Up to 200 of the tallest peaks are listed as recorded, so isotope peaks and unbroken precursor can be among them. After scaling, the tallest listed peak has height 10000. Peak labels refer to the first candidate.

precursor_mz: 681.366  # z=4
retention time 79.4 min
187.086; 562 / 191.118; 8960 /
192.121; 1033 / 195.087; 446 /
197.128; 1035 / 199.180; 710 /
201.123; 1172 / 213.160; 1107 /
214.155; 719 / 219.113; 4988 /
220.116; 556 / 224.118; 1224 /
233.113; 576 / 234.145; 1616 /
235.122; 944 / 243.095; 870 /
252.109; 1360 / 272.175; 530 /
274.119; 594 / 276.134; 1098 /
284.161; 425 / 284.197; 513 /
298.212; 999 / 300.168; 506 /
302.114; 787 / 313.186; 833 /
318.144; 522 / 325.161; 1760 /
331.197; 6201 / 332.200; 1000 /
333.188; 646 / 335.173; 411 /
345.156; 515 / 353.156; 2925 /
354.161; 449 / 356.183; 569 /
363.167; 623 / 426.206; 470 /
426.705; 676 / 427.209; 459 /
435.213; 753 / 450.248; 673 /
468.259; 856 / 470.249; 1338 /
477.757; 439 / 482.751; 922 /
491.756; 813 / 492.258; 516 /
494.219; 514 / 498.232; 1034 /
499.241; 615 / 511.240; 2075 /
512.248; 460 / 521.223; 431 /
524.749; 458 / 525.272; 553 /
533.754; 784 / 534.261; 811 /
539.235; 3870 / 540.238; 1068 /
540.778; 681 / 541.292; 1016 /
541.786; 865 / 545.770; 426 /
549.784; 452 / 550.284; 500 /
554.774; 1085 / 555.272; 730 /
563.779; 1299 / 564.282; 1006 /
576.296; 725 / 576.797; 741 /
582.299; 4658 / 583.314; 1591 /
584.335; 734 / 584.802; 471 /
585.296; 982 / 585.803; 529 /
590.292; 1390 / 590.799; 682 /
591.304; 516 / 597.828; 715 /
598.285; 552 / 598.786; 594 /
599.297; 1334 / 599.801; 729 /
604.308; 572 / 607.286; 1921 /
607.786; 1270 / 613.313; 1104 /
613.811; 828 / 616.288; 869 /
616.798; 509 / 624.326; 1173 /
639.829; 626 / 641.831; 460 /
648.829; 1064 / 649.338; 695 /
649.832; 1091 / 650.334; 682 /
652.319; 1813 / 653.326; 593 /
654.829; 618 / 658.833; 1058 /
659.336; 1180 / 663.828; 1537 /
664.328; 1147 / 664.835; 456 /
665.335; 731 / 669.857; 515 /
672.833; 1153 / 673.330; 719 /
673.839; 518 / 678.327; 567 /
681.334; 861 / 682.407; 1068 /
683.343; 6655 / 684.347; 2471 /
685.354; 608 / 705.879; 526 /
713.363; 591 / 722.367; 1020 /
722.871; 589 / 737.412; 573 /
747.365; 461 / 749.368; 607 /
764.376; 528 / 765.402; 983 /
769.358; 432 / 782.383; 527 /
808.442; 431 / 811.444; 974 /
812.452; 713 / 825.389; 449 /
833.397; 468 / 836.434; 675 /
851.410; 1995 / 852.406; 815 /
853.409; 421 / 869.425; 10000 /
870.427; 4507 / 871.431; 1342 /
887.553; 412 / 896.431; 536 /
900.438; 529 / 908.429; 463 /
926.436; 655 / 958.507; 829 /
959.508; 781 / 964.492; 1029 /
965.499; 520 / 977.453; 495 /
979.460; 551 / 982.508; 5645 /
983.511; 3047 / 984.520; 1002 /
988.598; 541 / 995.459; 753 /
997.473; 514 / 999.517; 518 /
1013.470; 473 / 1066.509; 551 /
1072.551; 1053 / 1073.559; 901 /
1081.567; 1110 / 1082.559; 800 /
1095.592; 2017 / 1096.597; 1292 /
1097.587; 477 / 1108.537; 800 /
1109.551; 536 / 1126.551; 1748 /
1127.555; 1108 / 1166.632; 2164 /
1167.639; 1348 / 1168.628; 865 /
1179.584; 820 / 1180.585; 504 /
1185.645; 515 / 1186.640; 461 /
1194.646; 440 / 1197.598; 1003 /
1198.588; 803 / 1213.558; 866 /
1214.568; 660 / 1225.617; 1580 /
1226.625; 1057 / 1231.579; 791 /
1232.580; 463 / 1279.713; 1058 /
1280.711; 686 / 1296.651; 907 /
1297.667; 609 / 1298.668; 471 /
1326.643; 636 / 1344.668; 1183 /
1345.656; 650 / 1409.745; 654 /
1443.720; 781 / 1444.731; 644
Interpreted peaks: [(234.145, "y2 +SK"), (331.197, "y3 +P"), (468.259, "y4 +H"), (525.272, "y5 +G"), (582.299, "y6 +G"), (683.343, "y7 +T"), (869.425, "y8 +W"), (435.213, "y8^2"), (982.508, "y9 +L"), (491.756, "y9^2"), (1095.592, "y10 +L"), (1166.632, "y11 +A"), (1279.713, "y12 +L"), (219.113, "b2 +FA"), (276.134, "b3 +G"), (363.167, "b4 +S"), (896.431, "b9"), (1231.579, "b12 +FTS"), (616.288, "b12^2"), (1344.668, "b13 +L"), (672.833, "b13^2"), (1443.720, "b14 +V"), (722.367, "b14^2"), (313.186, "y3-H2O"), (450.248, "y4-H2O"), (851.410, "y8-H2O"), (426.206, "y8-H2O^2"), (426.705, "y8-NH3^2"), (964.492, "y9-H2O"), (482.751, "y9-H2O^2"), (345.156, "b4-H2O"), (749.368, "b8-H2O"), (1213.558, "b12-H2O"), (607.286, "b12-H2O^2"), (1326.643, "b13-H2O"), (663.828, "b13-H2O^2"), (713.363, "b14-H2O^2"), (191.118, "a2"), (335.173, "a4"), (195.087, "internal-GH"), (201.123, "internal-SL"), (213.160, "internal-LV"), (252.109, "internal-GGH"), (272.175, "internal-LW-CO"), (284.197, "internal-VLA"), (298.212, "internal-LAL"), (300.168, "internal-LW"), (353.156, "internal-TGGH"), (681.334, "internal-PLGHEF"), (192.121, "a2 isotope"), (220.116, "b2 isotope"), (332.200, "y3 isotope"), (354.161, "internal-TGGH isotope"), (427.209, "y8-NH3^2 isotope"), (492.258, "y9^2 isotope"), (607.786, "b12-H2O^2 isotope"), (664.328, "b13-H2O^2 isotope"), (664.835, "b13-H2O^2 2nd isotope"), (665.335, "b13-H2O^2 3rd isotope"), (673.330, "b13^2 isotope"), (684.347, "y7 isotope"), (685.354, "y7 2nd isotope"), (722.871, "b14^2 isotope"), (852.406, "y8-H2O isotope"), (853.409, "y8-H2O 2nd isotope"), (870.427, "y8 isotope"), (871.431, "y8 2nd isotope"), (965.499, "y9-H2O isotope"), (983.511, "y9 isotope"), (984.520, "y9 2nd isotope"), (1096.597, "y10 isotope"), (1167.639, "y11 isotope"), (1214.568, "b12-H2O isotope"), (1232.580, "b12 isotope"), (1280.711, "y12 isotope"), (1444.731, "b14 isotope")]
Best match: FAGSPLGHEFTSLVLALLWTGGHPSK 99%
Modifications: none | Calculated monoisotopic mass: 2721.4279 Da | Explained intensity: 54% | Cleavages seen: 17 of 25 | Protein's organism: Escherichia coli | Stretches of unproven order: F1-A2, P5-E9, F10-S12, S25-K26

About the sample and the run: The sample analysed here came from Escherichia coli. Digestion protease: trypsin. The instrument in this experiment was Q Exactive; ions were fragmented by HCD.